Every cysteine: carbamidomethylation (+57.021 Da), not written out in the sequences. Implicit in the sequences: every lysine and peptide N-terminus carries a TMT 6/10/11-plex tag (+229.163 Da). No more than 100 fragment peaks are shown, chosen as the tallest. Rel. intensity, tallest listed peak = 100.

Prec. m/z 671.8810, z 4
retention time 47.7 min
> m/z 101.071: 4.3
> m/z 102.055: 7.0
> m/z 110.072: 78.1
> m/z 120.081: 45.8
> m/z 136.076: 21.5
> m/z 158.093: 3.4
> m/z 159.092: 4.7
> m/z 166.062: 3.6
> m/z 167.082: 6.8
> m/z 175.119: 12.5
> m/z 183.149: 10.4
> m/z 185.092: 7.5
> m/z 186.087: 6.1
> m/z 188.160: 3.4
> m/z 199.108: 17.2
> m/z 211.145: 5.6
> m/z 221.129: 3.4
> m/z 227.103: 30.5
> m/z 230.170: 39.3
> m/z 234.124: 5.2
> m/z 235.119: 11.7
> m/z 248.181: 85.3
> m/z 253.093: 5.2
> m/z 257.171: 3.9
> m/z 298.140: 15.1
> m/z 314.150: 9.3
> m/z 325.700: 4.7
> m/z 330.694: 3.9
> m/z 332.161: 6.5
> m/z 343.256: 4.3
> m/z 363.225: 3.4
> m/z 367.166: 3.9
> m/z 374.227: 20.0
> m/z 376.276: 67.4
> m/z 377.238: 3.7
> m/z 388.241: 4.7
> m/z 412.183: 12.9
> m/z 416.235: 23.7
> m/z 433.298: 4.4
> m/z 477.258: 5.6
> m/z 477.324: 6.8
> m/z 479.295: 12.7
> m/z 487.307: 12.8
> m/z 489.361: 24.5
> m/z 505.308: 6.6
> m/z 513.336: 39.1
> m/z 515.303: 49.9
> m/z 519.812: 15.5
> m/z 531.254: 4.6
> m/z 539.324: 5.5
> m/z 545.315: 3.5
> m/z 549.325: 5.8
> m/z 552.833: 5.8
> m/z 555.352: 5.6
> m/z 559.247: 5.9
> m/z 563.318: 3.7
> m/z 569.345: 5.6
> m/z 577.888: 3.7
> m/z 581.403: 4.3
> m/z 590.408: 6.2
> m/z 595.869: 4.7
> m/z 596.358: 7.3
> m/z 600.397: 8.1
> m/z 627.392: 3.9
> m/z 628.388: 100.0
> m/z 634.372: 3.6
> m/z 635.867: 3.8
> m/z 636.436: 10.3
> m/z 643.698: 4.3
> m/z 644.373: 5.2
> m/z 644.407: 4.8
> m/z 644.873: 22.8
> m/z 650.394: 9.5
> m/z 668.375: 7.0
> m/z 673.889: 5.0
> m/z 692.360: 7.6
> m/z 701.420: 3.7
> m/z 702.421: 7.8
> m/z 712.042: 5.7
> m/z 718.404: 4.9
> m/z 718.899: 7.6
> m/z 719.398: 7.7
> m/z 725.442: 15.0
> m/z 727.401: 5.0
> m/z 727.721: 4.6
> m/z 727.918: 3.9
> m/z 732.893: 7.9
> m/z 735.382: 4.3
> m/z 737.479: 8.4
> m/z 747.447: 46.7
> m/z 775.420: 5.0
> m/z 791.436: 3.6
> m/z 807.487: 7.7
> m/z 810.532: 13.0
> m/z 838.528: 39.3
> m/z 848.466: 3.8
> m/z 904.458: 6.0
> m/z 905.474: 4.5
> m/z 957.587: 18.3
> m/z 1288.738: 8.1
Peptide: GEVLPLPEANFPSFPLPHHK 0.99
Modified residues: only the fixed ones | Formula: C122[13C]8H196N28[15N]2O31 | Theoretical neutral mass: 2683.4892 Da | Backbone bonds with an ion: 13 of 19 | Protein's organism: Homo sapiens
Matched peaks: 628.388: b4 | 110.072: imm H | 376.276: y1 | 515.303: b3 | 747.447: y4 | 120.081: imm F | 838.528: b6 | 230.170: tag ion | 513.336: y2 | 227.103: internal PE | 416.235: b2 | 644.873: y9++ | 374.227: y4++ | 957.587: y6 | 199.108: internal PE-CO | 298.140: internal PEA | 725.442: b5 | 810.532: a6 | 412.183: internal PEAN | 487.307: a3 | 479.295: y6++ | 235.119: internal PH | 183.149: internal LP-CO | 650.394: y3 | 314.150: internal FPS-H2O | 600.397: a4 | 1288.738: y9 | 185.092: internal PS | 102.055: imm E | 167.082: internal PS-H2O | 332.161: internal FPS | 186.087: internal AN | 552.833: y7++ | 211.145: internal LP | 718.404: y10++ | 388.241: a2 | 325.700: y3++ | 257.171: y2++ | 635.867: y9-H2O++ | 158.093: internal AN-CO

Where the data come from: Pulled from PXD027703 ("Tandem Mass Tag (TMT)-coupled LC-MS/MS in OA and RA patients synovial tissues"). Sample: Homo sapiens. The sample: run type: fraction series; material: synovial tissue; mixed groups: rheumatoid arthritis pools and osteoarthritis pools; extract: high pH reversed-phase peptide fraction. The peptides come from proteins digested with trypsin. The peptide ions were fragmented by HCD; the mass spectrometer was Q Exactive.